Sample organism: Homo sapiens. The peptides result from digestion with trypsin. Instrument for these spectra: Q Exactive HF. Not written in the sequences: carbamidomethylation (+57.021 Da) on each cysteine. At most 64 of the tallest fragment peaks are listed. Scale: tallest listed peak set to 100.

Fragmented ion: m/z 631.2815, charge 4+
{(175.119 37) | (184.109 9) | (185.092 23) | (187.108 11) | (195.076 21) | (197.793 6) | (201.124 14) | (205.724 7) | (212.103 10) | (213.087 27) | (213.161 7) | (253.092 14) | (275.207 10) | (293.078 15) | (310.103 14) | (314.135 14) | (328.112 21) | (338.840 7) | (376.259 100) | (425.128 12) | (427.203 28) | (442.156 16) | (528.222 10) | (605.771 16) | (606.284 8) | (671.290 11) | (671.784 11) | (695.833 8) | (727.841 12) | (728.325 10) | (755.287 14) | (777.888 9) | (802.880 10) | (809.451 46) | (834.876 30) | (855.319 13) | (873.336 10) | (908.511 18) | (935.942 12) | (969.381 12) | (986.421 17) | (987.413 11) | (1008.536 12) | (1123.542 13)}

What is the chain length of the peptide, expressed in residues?
21 amino acid residues.

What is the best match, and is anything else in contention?
NPDDPDTVDVIMHM[Oxidation]LDRDHDR
Certainty: 90%
Other possibilities: NPDDPDTVDVIM[Oxidation]HMLDRDHDR [5%]
The doubt is over which residue is modified.

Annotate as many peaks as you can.
175.119 y1, 184.109 a2, 195.076 b2-17, 212.103 b2, 310.103 b3-17, 314.135 internal PDT, 328.112 internal PDD, 425.128 b4-17, 427.203 y3, 442.156 b4, 605.771 y9(2+), 671.290 y10(2+), 695.833 y11-64(2+), 727.841 y11(2+), 755.287 b7, 802.880 y13-64(2+), 834.876 y13(2+), 969.381 b9

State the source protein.
Filaggrin-2 (FLG2, Q5D862), residues 47 to 67.

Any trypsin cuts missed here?
1, namely after R17.